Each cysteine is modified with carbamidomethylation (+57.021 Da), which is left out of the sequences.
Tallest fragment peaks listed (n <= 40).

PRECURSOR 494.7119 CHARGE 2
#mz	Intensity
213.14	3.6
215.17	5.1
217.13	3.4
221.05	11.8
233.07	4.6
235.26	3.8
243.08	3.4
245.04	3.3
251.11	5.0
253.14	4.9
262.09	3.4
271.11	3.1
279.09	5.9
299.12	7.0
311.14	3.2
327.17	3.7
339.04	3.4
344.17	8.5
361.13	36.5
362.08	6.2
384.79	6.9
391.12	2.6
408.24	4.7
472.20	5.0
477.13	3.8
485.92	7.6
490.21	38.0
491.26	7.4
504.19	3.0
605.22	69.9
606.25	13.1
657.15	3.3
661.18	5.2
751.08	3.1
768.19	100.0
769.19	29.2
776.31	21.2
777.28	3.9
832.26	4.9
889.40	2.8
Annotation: 361.13 y2 +WR, 490.21 y3 +E, 605.22 y4 +D, 768.19 y5 +Y, 384.79 y5^2, 221.05 b2 +GY, 344.17 y2-NH3, 472.20 y3-H2O, 362.08 y2 13C, 491.26 y3 13C, 606.25 y4 13C, 769.19 y5 13C
Top candidate: GYYDEWR
Match probability: 0.98
Other contenders: nothing close
Modified residues: none; Calculated monoisotopic mass: 987.4086 Da; Mass error: +0.6 ppm; Matched intensity: 71%; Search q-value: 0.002; Species: Bacillus subtilis; Residues the ladder does not order: G1-Y2, W6-R7

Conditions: The sample was obtained from Bacillus subtilis subsp. subtilis NCIB 3610 = ATCC 6051 = DSM 10. Sample conditions: strain: NCIB 3610; material: pellicle biofilm cells; time: 28 h. Protein cleavage by trypsin. Frag. method: HCD. The fragment scans are low resolution (about ±0.5 m/z).